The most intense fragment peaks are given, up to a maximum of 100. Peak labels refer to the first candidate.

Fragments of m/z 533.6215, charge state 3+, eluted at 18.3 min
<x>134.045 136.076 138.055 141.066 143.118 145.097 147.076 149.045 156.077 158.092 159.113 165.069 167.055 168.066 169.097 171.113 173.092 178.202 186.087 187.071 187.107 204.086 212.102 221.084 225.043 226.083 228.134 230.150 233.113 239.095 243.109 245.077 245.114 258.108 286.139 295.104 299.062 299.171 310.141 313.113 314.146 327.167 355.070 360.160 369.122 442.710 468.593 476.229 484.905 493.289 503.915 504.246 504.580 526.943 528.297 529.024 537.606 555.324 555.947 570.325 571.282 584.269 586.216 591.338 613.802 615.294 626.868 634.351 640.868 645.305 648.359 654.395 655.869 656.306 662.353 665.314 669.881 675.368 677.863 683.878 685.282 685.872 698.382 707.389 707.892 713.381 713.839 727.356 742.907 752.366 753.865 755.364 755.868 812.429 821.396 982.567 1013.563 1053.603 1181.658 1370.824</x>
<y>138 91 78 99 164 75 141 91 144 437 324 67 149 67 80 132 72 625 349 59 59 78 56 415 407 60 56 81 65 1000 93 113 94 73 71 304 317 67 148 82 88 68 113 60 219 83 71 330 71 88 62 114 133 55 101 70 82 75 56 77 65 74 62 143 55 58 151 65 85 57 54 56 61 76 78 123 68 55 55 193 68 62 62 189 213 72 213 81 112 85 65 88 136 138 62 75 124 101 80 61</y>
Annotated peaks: 134.045: y1, 158.092: a2, 186.087: b2, 226.083: b3-NH3, 233.113: y2, 243.109: b3, 286.139: y3-H2O, 314.146: b4, 570.325: y11-NH3²⁺, 571.282: b6, 634.351: y12-H2O²⁺, 648.359: b13²⁺, 675.368: b14-NH3²⁺, 683.878: b14²⁺, 698.382: y14-H2O²⁺, 707.389: y14²⁺, 707.892: y14²⁺ isotope, 713.381: y7-NH3, 742.907: y15²⁺, 812.429: b8
What it could be:
* NAGAEKLQGKAVQAVD, probability 0.99
Mods: none; Elemental formula: C67H115N21O24; Intensity explained: 20%; Bonds covered: 9 of 15; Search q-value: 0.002; Source protein: Uncharacterized protein (LOC112291085, A9RXR2); Measured neutral mass: 1597.843 Da; Stretches of unproven order: E5-K6, L7-Q8, G9-Q13

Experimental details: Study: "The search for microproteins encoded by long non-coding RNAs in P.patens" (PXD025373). The sample analysed here came from Physcomitrium patens. Endogenous peptide extraction as described previously; LC-MS/MS on a Q Exactive HF. Recorded for this sample: material: gametophore; extract: endogenous peptides. No protease was added before measurement. Setup: Q Exactive HF, HCD.